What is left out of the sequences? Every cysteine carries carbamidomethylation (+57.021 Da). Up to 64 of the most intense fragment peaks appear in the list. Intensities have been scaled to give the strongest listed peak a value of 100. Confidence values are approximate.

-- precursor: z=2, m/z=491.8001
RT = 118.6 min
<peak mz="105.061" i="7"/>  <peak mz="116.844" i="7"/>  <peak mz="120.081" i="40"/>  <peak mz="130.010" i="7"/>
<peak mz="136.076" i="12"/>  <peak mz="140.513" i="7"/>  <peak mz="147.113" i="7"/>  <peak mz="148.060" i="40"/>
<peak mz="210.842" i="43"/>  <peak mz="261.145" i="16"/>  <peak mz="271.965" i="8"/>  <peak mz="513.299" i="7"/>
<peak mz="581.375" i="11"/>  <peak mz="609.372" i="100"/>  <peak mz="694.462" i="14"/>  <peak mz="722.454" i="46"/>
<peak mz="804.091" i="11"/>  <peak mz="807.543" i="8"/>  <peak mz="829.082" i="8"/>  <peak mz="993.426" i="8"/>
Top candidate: RLPLEILE, 75%
Measured neutral mass: 981.586 Da
Annotated peaks:
148.06	y1
261.15	y2
581.38	a5
609.37	b5
694.46	a6
722.45	b6

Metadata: The sample originates from Homo sapiens. Brain microvessel protein solubilised with sodium deoxycholate, FASP digestion with Lys-C and trypsin, C18 desalting; 180 min reversed-phase gradient on UltiMate 3000 nanoLC coupled to Q Exactive HF, positive mode data-dependent acquisition. Experimental condition: material: brain microvessels; extract: tryptic peptides (FASP). The proteins had been digested by trypsin. Measured on Q Exactive HF (HCD).